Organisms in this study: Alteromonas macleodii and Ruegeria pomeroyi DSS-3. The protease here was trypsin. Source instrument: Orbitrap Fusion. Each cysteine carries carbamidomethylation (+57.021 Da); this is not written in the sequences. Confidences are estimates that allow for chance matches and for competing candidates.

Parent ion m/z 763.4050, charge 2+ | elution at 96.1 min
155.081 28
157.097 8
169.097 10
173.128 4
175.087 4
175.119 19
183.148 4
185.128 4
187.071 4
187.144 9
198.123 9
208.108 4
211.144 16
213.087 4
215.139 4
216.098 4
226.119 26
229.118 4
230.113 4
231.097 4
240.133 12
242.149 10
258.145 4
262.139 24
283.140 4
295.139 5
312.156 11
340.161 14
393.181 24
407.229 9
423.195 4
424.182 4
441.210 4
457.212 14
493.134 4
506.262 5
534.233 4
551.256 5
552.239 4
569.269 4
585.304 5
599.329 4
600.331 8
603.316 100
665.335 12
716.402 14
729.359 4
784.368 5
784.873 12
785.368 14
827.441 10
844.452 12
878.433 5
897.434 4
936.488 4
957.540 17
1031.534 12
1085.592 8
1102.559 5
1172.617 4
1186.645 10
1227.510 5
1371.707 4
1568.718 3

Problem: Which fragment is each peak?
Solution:
mz,ion
262.139,y2 +DK
393.181,y3 +M
506.262,y4 +L
603.316,y5 +P
716.402,y6 +I
844.452,y7 +Q
957.540,y8 +I
1085.592,y9 +Q
1186.645,y10 +T
1371.707,y12 +AN
155.081,b2 +GP
226.119,b3 +A
340.161,b4 +N
441.210,b5 +T
569.269,b6 +Q
585.304,y5-H2O
827.441,y7-NH3
208.108,b3-H2O
423.195,b5-H2O
424.182,b5-NH3
551.256,b6-H2O
552.239,b6-NH3
665.335,b7-NH3
198.123,a3
169.097,PA internal
183.148,IP-CO internal
211.144,IP internal
216.098,NT internal
230.113,TQ internal
242.149,QI internal
283.140,PAN internal
457.212,PLMD internal

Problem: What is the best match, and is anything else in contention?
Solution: GPANTQIQIPLMDK
Assignment confidence: confident, 99%

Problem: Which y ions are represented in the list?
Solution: y2, y3, y4, y5, y6, y7, y8, y9, y10 and y12.

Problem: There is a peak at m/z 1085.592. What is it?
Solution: The peak at m/z 1085.592 is the ion y9, which here means the last 9 residues (QIQIPLMDK), charge 1+.